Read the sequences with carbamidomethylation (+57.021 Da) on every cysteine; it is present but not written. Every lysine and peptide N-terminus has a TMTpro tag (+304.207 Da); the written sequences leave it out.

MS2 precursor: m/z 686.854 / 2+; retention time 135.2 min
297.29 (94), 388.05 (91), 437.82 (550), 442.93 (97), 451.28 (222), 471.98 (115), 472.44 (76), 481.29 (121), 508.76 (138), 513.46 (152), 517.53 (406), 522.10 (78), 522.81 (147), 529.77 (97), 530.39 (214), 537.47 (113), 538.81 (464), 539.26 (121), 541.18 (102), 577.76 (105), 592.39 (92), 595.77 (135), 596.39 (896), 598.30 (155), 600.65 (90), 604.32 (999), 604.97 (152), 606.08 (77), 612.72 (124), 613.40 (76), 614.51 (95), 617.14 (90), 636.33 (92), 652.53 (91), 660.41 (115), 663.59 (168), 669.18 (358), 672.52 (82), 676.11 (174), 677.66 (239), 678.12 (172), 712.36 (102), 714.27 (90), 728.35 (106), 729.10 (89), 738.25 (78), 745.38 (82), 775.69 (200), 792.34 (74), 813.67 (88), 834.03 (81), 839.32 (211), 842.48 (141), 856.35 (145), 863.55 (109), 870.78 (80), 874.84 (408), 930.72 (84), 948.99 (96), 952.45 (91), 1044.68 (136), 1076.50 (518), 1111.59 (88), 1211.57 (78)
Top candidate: VIEEVSDMF
Estimated confidence: fairly high
Runners-up: none found
PTMs: only the fixed ones
Calculated mass: 1371.6917 Da
Explained intensity: 20%
Bonds covered: 4 of 8
Protein: Prolyl endopeptidase (Prep, Q9QUR6)
Protein positions: 689-697
Protein's organism: Mus musculus
Observed mass: 1371.693 Da
Cleavage: one end was not made by the enzyme
Stretches of unproven order: V1-I2, S6-D7, M8-F9
Assigned peaks:
297.29 94 y(2)
388.05 91 ?
437.82 550 ?
442.93 97 ?
451.28 222 ?
471.98 115 ?
472.44 76 ?
481.29 121 y(4)-H2O
508.76 138 ?
513.46 152 ?
517.53 406 b(2)
522.10 78 ?
522.81 147 ?
529.77 97 ?
530.39 214 ?
537.47 113 ?
538.81 464 ?
539.26 121 ?
541.18 102 ?
577.76 105 ?
592.39 92 ?
595.77 135 ?
596.39 896 ?
598.30 155 y(5)
600.65 90 ?
604.32 999 ?
604.97 152 ?
606.08 77 ?
612.72 124 ?
613.40 76 ?
614.51 95 ?
617.14 90 ?
636.33 92 ?
652.53 91 ?
660.41 115 ?
663.59 168 ?
669.18 358 ?
672.52 82 ?
676.11 174 ?
677.66 239 ?
678.12 172 precursor-H2O++
712.36 102 ?
714.27 90 ?
728.35 106 ?
729.10 89 ?
738.25 78 ?
745.38 82 ?
775.69 200 b(4)
792.34 74 ?
813.67 88 ?
834.03 81 ?
839.32 211 ?
842.48 141 ?
856.35 145 y(7)
863.55 109 ?
870.78 80 ?
874.84 408 b(5)
930.72 84 ?
948.99 96 ?
952.45 91 ?
1044.68 136 ?
1076.50 518 b(7)
1111.59 88 ?
1211.57 78 ?

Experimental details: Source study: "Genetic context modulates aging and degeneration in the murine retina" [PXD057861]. The sample is from Mus musculus. The sample: material: retina; mixed conditions: nine mouse strains at 4, 12 and 18 months, both sexes, plus pooled carrier channel. The digestion used trypsin. Which instrument and fragmentation? Orbitrap Eclipse and CID. Expect fragment mass errors of up to 0.5 m/z.